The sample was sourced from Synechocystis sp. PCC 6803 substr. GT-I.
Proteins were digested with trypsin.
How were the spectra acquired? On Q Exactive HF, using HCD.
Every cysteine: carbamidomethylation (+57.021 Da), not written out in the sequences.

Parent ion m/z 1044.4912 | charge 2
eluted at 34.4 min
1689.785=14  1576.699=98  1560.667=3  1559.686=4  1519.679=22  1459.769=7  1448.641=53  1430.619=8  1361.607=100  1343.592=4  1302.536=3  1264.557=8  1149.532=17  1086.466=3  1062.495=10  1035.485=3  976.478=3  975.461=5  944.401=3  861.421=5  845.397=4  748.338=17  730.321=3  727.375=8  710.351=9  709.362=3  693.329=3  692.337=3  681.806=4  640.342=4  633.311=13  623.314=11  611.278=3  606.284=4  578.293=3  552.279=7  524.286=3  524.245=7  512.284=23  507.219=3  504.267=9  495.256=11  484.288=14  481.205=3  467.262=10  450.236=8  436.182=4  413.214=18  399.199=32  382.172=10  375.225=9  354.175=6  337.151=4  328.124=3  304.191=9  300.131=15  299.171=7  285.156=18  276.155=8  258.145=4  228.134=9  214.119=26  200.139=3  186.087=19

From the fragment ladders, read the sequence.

The precursor appears at m/z 1044.4912 with charge 2+; its neutral mass is 2086.968 Da.

y series (read from the C-terminus; start 19.018, water plus a proton):
y2 276.155: +257.137 = a gap that could be E + K, or R + T
y3 375.225: +99.070 = V
y4 504.267: +129.042 = E
y5 633.311: +129.044 = E
y6 748.338: +115.027 = D
y7 861.421: +113.083 = L/I
y8 975.461: +114.040 = N
y9 1062.495: +87.034 = S
y10 1149.532: +87.037 = S
y11 1264.557: +115.025 = maybe D
y12 1361.607: +97.050 = P
y13 1448.641: +87.034 = S
y14 1519.679: +71.038 = A
y15 1576.699: +57.020 = G
y16 1689.785: +113.086 = L/I
End of the y ladder to MH+: 398.19 = a gap, not read here

b ions, from the N-terminus, starting at a proton (1.007):
b2 214.119: +213.112 = a gap that could be G + R, or N + V
b3 285.156: +71.037 = A
b4 399.199: +114.043 = N
b5 512.284: +113.085 = L/I
b? 640.342: +128.058 = a gap that could be Q, or A + G
b? 727.375: +87.033 = S

Combined: {213.112}ANLGASP{115.025}SSNLDEEV{257.137}. These steps give only the mass of each gap. Leu and Ile weigh the same, so both are written L.

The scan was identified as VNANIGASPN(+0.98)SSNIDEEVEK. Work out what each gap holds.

213.112: VN, 213.111 by calculation
115.025: N(+0.98), 115.027 by calculation
257.137: EK, 257.138 by calculation
The peptide's calculated mass is 2086.965 Da.

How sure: 0.99
Peak assignments: int NA (186.09), int NI-CO (200.14), b2+ (214.12), int NI (228.13), y2-H2O+ (258.15), y2+ (276.16), b3+ (285.16), int ANI (299.17), int NAN (300.13), y3+ (375.23), b4-NH3+ (382.17), b4+ (399.20), int NANI (413.21), a5+ (484.29), b5-NH3+ (495.26), y4+ (504.27), b5+ (512.28), b6-NH3+ (552.28), b7-NH3+ (623.31), y5+ (633.31), b7+ (640.34), b8-H2O+ (709.36), b8-NH3+ (710.35), b8+ (727.38), y6-H2O+ (730.32), y6+ (748.34), y16++ (845.40), y7+ (861.42), y8+ (975.46), prec-H2O++ (1035.49), y9+ (1062.50), y10+ (1149.53), y11+ (1264.56), y12-H2O+ (1343.59), y12+ (1361.61), y13-H2O+ (1430.62), y13+ (1448.64), y14+ (1519.68), y15-NH3+ (1559.69), y15+ (1576.70), y16+ (1689.79)